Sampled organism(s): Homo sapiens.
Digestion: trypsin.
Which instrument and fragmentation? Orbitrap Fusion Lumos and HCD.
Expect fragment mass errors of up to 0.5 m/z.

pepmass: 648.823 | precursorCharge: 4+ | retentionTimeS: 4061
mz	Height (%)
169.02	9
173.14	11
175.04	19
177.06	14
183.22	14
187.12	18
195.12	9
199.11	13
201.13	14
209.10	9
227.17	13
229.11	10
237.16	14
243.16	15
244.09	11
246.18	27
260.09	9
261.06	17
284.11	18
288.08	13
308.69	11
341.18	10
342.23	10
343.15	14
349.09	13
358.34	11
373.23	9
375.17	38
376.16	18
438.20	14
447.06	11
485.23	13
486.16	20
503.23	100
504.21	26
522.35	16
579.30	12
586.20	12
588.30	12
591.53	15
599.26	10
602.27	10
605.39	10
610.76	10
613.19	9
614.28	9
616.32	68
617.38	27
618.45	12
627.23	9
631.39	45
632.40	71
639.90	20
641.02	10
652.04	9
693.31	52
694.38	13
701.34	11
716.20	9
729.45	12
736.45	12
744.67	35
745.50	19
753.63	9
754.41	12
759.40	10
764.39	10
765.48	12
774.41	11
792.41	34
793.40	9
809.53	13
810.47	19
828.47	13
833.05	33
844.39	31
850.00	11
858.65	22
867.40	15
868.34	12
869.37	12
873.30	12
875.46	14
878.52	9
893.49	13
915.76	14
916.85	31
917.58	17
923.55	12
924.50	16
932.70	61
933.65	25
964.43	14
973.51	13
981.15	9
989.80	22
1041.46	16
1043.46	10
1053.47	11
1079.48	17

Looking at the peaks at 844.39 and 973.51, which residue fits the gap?
Observed difference: 129.12. Matching residue: glutamate (E). Residue mass: 129.04.

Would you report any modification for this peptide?
None to report.

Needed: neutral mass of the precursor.
It is 2591.263 Da, since (m/z − 1.00728) × 4 gives that value.

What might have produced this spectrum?
KKLETDISQMQGEMEDILQEAR
Conf.: near certain, 99%
Other contenders: none close

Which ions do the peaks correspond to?
175.04 (y_1) | 229.11 (y_2-NH3 or a_2) | 246.18 (y_2) | 358.34 (b_6 2+) | 375.17 (y_3) | 485.23 (y_4-H2O) | 486.16 (y_4-NH3) | 503.23 (y_4) | 504.21 (y_4 isotope) | 522.35 (b_9 2+) | 599.26 (y_5-NH3) | 616.32 (y_5) | 617.38 (y_5 isotope) | 652.04 (b_11 2+) | 729.45 (y_6) | 744.67 (b_13 2+) | 810.47 (b_14 2+ or b_7-H2O) | 828.47 (b_7) | 844.39 (y_7) | 932.70 (b_16 2+) | 973.51 (y_8) | 1043.46 (b_9)

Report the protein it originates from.
Myosin-2 (MYH2, Q9UKX2), residues 1734 to 1755.

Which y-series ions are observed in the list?
y1, y2, y3, y4, y5, y6, y7 and y8.